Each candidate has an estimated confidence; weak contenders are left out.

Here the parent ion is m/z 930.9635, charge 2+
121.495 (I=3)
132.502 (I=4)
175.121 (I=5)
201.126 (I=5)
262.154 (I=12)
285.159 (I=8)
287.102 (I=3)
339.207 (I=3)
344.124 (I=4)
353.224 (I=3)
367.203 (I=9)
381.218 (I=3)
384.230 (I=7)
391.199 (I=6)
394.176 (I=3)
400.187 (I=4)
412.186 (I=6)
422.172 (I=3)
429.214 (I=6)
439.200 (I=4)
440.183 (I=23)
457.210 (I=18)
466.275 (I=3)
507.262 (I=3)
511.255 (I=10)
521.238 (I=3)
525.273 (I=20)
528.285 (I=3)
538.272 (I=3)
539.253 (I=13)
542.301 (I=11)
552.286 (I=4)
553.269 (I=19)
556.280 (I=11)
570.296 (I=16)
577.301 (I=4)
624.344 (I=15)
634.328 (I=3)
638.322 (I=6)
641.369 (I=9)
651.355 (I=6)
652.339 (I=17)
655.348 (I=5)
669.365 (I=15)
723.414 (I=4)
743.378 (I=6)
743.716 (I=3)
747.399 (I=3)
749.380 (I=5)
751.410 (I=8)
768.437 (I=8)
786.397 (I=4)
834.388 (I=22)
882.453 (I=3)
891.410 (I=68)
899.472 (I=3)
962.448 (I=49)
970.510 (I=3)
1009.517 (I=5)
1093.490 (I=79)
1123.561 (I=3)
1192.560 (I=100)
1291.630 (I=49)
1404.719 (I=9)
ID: IGDGNLVVMAGPC(+57.02)SVESR, probability 0.99
Mods: carbamidomethylation on C13
Calculated mass: 1859.8870 Da
Share of listed intensity explained: 78%
Cleavages seen: 11 of 17
Organism: Carnobacterium maltaromaticum
Observed mass: 1859.912 Da
Fragment assignments:
175.121,y1
262.154,y2
285.159,int(GNL)
287.102,int(DGN)
344.124,int(GDGN)
384.230,int(GNLV)
391.199,y3
400.187,int(DGNL)
429.214,a5
439.200,b5-H2O
440.183,b5-NH3
457.210,b5
542.301,a6
552.286,b6-H2O
553.269,b6-NH3
570.296,b6
577.301,y5
641.369,a7
651.355,b7-H2O
652.339,b7-NH3
669.365,b7
751.410,b8-NH3
768.437,b8
834.388,y7
882.453,b9-NH3
891.410,y8
899.472,b9
962.448,y9
970.510,b10
1009.517,b11-H2O
1093.490,y10
1192.560,y11
1291.630,y12
1404.719,y13

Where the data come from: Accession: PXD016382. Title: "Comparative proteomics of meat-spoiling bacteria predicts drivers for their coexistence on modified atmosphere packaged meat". Experimental condition: material: bacterial cells; medium: meat simulation medium; time: exponential growth phase. The proteins were cleaved with trypsin. MS/MS on Q Exactive HF-X, fragmentation by HCD.